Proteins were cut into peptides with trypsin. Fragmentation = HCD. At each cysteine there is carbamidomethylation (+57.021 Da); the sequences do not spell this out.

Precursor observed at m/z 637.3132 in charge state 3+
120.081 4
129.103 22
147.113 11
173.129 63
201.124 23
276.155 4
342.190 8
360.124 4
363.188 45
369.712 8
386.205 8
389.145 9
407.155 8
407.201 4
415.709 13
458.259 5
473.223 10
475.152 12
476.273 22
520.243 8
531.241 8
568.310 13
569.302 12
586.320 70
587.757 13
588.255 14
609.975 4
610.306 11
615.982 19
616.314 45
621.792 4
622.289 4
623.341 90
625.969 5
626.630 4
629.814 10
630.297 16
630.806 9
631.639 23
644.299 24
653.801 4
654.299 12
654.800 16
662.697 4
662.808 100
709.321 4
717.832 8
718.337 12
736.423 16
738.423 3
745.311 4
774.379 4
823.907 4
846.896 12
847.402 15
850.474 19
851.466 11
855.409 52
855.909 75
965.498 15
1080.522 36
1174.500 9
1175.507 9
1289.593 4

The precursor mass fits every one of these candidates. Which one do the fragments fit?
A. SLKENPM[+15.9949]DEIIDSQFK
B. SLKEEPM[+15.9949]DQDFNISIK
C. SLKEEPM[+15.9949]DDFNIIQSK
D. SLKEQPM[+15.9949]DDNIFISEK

It is D, SLKEQPM[+15.9949]DDNIFISEK.

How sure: 0.99
Interpreted peaks: imm(F) (120.08), y1-H2O (129.10), y1 (147.11), a2 (173.13), b2 (201.12), y2 (276.16), b6(2+) (342.19), int(PM[+15.9949]D) (360.12), y3 (363.19), int(KEQ) (386.21), b7(2+) (415.71), b4 (458.26), b8(2+) (473.22), int(PM[+15.9949]DD) (475.15), y4 (476.27), b5-H2O (568.31), b5 (586.32), b10(2+) (587.76), b10(2+) iso1 (588.26), p-CH4SO(3+) (615.98), y5 (623.34), y11-CH4SO(2+) (630.81), p-NH3(3+) (631.64), b11(2+) (644.30), y11-H2O(2+) (653.80), y11-NH3(2+) (654.30), y11-NH3(2+) iso1 (654.80), y11(2+) (662.81), b12-NH3(2+) (709.32), b12(2+) (717.83), b12(2+) iso1 (718.34), y6 (736.42), b13(2+) (774.38), y14-NH3(2+) (846.90), y14-NH3(2+) iso1 (847.40), y7 (850.47), y14(2+) (855.41), y14(2+) iso1 (855.91), y8 (965.50), y9 (1080.52), b10 (1174.50), b10 iso1 (1175.51)